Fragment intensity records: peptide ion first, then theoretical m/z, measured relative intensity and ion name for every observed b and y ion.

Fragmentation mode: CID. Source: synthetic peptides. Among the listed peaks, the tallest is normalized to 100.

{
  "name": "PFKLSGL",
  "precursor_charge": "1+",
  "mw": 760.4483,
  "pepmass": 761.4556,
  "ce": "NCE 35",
  "mass": [664.403,630.361,573.340,517.334,486.307,389.239,373.223,276.155,245.128],
  "RelativeIntensity": [7,44,60,45,100,4,46,5,13],
  "label": ["y6","b6","b5","y5","b4","y4","b3","y3","b2"]
}

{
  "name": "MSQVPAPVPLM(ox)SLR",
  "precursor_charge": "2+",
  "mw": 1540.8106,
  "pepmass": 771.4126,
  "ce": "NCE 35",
  "mass": [1195.687,1096.618,999.566,928.528,810.418,732.407,662.376,614.297,598.347,548.813,543.260,464.768,446.207,347.138],
  "RelativeIntensity": [2,100,2,13,10,16,1,5,4,9,1,2,23,9],
  "label": ["y11","y10","y9","y8","b8","y6","y12++","b6","y11++","y10++","b5","y8++","b4","b3"]
}

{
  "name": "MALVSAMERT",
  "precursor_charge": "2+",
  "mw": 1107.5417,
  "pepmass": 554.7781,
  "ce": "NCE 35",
  "mass": [989.491,977.508,906.471,833.390,793.387,704.347,694.319,607.287,573.307,536.250,502.269,495.249,489.258,453.739,415.237,405.209,397.197,347.663,316.169,276.167,203.085],
  "RelativeIntensity": [6,2,17,9,26,4,81,20,8,56,12,100,4,11,32,11,1,4,32,6,13],
  "label": ["b9","y9","y8","b8","y7","b7","y6","y5","b6","y4","b5","b9++","y9++","y8++","b4","y3","y7++","y6++","b3","y2","b2"]
}

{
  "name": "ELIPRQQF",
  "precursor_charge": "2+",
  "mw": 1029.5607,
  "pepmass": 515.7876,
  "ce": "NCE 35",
  "mass": [865.489,788.441,737.430,675.357,609.372,578.305,453.271,451.266,433.248,422.203,394.724,369.219,356.218,338.182,294.145,289.656,243.134,166.086],
  "RelativeIntensity": [4,9,2,100,1,4,5,8,31,6,4,4,23,49,1,2,18,13],
  "label": ["b7","y6","b6","y5","b5","y4","b4","y7++","b7++","y3","y6++","b6++","b3","y5++","y2","y4++","b2","y1"]
}